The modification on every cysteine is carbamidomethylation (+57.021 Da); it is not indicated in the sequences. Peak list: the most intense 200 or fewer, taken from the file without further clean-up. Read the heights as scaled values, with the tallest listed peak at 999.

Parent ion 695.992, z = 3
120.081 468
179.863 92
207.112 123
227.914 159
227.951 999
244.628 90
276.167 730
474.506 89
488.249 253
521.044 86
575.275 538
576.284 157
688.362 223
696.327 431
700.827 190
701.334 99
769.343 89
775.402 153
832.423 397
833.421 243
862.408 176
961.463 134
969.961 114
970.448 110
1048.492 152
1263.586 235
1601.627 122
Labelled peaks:
y2+ +TR 276.167
y4+ +PD 488.249
y4++ 244.628
y5+ +S 575.275
y6+ +L 688.362
y7+ +S 775.402
y8+ +G 832.423
y9+ +E 961.463
y10+ +S 1048.492
y13+ +GAS 1263.586
y14++ +H 700.827
y15++ +H 769.343
y17++ +SV 862.408
y19++ +SQ 969.961
a2+ 207.112
imm(F) 120.081
y14++ iso1 701.334
y8+ iso1 833.421
Interpretation: FSQSVHHGASSEGSLSPDTR
Match probability: 99%
Modified residues: none
Chemical formula: C86H132N28O33
Monoisotopic mass: 2084.9512 Da
Intensity explained: 66%
Bonds covered: 13 of 19
From protein: Wiskott-Aldrich syndrome protein family member (WASF3, A0A0P6JAG5)
Position in protein: 220-239
Residues the ladder does not order: S2-Q3, S4-V5, G8-S10, P17-D18, T19-R20

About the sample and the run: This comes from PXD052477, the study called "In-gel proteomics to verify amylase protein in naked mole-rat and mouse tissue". Species listed for the study: Mus musculus and Heterocephalus glaber. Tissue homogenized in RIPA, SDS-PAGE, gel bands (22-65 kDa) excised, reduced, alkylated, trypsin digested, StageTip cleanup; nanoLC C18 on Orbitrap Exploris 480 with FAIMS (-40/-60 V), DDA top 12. Sample details: extract: in-gel tryptic digest. Protein digestion was performed with trypsin. Fragmentation by HCD; spectra measured on Orbitrap Exploris 480.